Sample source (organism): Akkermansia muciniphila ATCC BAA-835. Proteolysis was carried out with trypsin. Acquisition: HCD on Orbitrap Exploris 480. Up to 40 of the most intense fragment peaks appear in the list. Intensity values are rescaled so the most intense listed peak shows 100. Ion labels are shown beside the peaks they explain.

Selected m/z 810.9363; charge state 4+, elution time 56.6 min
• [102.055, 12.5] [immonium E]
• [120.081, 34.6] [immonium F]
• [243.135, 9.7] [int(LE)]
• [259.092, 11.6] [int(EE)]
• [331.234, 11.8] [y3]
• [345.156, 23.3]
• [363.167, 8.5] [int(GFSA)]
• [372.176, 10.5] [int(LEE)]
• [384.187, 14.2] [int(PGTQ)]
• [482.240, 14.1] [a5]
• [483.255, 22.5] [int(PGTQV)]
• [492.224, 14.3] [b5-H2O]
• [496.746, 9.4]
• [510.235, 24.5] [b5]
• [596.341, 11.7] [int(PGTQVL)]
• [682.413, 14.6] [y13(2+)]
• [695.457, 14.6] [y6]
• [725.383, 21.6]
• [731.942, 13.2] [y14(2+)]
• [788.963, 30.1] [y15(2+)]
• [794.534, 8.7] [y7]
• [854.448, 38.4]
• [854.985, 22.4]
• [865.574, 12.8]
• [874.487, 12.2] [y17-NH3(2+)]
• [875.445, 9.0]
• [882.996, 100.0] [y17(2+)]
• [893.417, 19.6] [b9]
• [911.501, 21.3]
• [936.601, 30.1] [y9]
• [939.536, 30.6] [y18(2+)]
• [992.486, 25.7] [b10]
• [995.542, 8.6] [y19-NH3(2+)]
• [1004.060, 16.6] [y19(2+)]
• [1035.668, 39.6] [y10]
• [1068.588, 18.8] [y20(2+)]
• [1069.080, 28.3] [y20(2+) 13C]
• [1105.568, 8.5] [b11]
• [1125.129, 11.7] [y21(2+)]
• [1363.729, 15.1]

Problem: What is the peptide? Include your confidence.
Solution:
1) FGFSAPGTQVLEELGMNVDNVVAAVHKVLAK (99%)

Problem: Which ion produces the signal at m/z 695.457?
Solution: m/z: 695.457 | Ion: y6 | Description: the last 6 residues (HKVLAK), charge 1+

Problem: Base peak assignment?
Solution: The ion observed at m/z 882.996 is y17(2+). It represents the last 17 residues (GMNVDNVVAAVHKVLAK), charge 2+.

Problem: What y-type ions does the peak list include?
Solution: y3, y6, y7, y9, y10, y13, y14, y15, y17, y18, y19, y20 and y21.

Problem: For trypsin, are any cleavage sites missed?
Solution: 1 left uncut: after K27.